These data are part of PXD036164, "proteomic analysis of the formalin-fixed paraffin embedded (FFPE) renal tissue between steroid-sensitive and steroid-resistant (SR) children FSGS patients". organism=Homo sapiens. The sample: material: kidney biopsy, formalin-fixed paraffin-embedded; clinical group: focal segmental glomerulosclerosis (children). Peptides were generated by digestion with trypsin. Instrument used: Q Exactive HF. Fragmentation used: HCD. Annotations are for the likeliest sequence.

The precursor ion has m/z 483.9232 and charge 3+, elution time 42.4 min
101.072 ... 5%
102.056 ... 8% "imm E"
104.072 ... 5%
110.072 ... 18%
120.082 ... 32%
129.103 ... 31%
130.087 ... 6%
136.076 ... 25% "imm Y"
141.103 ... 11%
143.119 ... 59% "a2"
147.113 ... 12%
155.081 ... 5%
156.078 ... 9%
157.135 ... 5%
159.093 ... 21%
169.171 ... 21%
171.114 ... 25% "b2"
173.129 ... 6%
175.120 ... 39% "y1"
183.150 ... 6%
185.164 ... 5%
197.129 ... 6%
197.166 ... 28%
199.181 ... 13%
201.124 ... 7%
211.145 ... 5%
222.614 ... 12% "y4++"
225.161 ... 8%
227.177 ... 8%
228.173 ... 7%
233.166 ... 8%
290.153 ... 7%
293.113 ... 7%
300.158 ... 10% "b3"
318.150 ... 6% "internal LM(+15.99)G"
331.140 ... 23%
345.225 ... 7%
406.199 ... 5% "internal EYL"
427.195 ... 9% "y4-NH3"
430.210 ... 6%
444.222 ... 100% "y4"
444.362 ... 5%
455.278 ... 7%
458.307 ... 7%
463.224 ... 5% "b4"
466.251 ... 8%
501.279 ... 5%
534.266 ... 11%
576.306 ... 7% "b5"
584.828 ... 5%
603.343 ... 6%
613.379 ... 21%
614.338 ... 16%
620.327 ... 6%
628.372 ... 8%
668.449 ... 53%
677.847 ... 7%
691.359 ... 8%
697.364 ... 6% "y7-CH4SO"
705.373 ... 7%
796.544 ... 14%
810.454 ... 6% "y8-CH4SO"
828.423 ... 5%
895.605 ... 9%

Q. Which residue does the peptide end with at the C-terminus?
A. Arginine, i.e. R.

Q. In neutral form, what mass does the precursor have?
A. 1448.748 Da, the result of (m/z minus 1.00728) times 3.

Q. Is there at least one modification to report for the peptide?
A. Yes, the peptide is modified: oxidation on M7.

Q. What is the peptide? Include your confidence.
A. AVEYLLM(+15.99)GIPGDR (almost certain)

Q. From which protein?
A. UV excision repair protein RAD23 homolog B (RAD23B, P54727), residues 221 to 233.